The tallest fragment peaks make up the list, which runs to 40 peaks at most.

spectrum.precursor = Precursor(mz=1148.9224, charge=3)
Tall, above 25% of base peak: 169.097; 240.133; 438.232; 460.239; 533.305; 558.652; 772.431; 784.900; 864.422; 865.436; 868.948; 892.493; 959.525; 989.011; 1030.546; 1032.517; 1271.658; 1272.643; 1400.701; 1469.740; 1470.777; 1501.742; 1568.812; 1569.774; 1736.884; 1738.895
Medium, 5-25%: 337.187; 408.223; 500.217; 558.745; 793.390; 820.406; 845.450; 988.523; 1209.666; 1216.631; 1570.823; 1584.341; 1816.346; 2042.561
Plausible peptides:
- MPEAAPPVAPAPAAPTPAAPAPAPSWPLSSSVPSQ(deam)K: 0.90
Chemical formula: C157H242N38O47S
Precursor mass error: +0.5 ppm
Intensity explained: 63%
Bonds covered: 13 of 35
Protein: Cellular tumor antigen p53 (TP53, P04637)
Position in protein: 66-101
Neutral mass: 3443.745 Da
Order taken from the database: M1-A5, P6-V8, P10-A11, P12-A14, P15-T16, P17-A19, P20-A21, P22-A23, P24-S25, P27-L28, S29-V32, P33-K36
Matched peaks:
m/z 169.10: int(AP)
m/z 240.13: int(AAP)
m/z 337.19: int(AAPP)
m/z 408.22: int(PAPAA)
m/z 438.23: int(PAAPT)
m/z 460.24: y4
m/z 500.22: b5
m/z 533.31: int(PPVAPA)
m/z 784.90: y15(2+)
m/z 793.39: b8
m/z 820.41: y8
m/z 864.42: b9
m/z 868.95: y17(2+)
m/z 988.52: y20(2+)
m/z 1030.55: y10
m/z 1032.52: b11
m/z 1216.63: y11
m/z 1271.66: b14
m/z 1400.70: y13
m/z 1469.74: b16
m/z 1568.81: y15
m/z 1736.88: y17

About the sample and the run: Sample: Homo sapiens. Conditions of this sample: strain: NB4; material: cells; medium: RPMI-1640; method: label-free nanoLC-MS/MS, Q Exactive, Top10 HCD. Proteolytic enzyme: trypsin. The experiment used HCD for fragmentation.